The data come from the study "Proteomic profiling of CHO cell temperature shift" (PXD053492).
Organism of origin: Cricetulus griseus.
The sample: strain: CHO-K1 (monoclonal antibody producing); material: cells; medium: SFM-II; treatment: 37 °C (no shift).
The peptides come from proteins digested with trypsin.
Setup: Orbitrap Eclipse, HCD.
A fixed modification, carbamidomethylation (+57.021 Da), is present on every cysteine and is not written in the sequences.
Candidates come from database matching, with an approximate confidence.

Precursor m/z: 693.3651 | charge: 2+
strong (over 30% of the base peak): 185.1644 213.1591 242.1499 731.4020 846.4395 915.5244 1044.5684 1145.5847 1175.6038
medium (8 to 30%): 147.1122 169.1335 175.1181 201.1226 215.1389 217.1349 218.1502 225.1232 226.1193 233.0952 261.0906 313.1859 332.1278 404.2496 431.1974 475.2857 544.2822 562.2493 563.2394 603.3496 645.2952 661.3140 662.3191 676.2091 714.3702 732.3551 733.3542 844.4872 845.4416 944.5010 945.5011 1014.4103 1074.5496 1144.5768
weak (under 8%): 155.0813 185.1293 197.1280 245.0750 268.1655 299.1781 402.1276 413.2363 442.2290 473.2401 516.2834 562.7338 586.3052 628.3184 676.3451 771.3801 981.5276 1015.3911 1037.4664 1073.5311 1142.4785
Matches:
* LQAEVLAVEEER (near certain)
Modified residues: none | Elemental formula: C59H100N16O22 | Calculated mass: 1384.7198 Da | Mass error: -3.0 ppm | Backbone bonds with an ion: 8 of 11 | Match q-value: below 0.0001 | Order not shown by the fragments: L1-Q2
Assigned peaks:
ion	m/z
y1	175.1181
b2-NH3	225.1232
b2	242.1499
b3	313.1859
b4	442.2290
y4	562.2493
y11-NH3 2+	628.3184
y5	661.3140
y6	732.3551
y7	845.4416
y8	944.5010
y9	1073.5311
y10	1144.5768